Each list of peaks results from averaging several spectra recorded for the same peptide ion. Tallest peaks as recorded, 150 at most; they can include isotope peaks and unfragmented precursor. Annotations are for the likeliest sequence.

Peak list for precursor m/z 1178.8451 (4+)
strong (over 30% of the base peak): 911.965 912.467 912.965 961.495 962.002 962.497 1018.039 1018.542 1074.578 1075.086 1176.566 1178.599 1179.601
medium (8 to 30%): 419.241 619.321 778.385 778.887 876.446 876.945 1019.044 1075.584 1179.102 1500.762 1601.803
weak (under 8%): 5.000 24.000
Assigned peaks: 419.241 (y(3) +MIR) | 619.321 (y(5) +AE) | 1176.566 (y(10)) | 778.385 (b(15)++) | 876.446 (b(17)++ +PV) | 911.965 (b(18)++ +A) | 1018.039 (b(20)++ +VI) | 1074.578 (b(21)++ +L) | 778.887 (b(15)++ M+1) | 876.945 (b(17)++ M+1) | 912.467 (b(18)++ M+1) | 912.965 (b(18)++ M+2) | 1018.542 (b(20)++ M+1) | 1019.044 (b(20)++ M+2) | 1075.086 (b(21)++ M+1) | 1075.584 (b(21)++ M+2)
Leading candidate: LGHAVLC(cam)AHPVVGDEPVAVILPDVILDEYESDLSQDNLAEMIR (prob. 60%)

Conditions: Sample species: Escherichia coli. Spectra were acquired by HCD fragmentation.